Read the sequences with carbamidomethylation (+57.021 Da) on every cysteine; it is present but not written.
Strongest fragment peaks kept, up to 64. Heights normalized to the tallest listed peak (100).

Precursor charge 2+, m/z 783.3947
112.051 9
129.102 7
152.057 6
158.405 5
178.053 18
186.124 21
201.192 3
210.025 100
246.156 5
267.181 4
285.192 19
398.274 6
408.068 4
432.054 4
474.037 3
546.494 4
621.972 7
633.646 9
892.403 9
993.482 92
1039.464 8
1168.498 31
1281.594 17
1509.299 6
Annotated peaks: 186.12 = b2, 246.16 = y2, 267.18 = b3-H2O, 285.19 = b3, 398.27 = b4, 892.40 = y8, 1039.46 = y9, 1168.50 = y10, 1281.59 = y11
Interpretation: GKVIEFSDDSIEAR (strong)
PTMs: none; Elemental formula: C67H108N18O25; Precursor mass error: +1.0 ppm; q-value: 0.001; Protein match: Ferric uptake regulation protein (fur, P0A9B1)

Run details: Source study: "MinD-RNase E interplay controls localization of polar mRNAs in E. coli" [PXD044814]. The origin of the sample is Escherichia coli. The sample: strain: chi1488 (minicell-producing); material: minicells (cell poles); extract: anti-GFP pull-down of MS2-GFP-bound RNA, on-bead tryptic digest. enzyme=trypsin. Data were collected on Q Exactive Plus. Where isotope peaks gave a fragment's charge, it was converted to its singly charged m/z.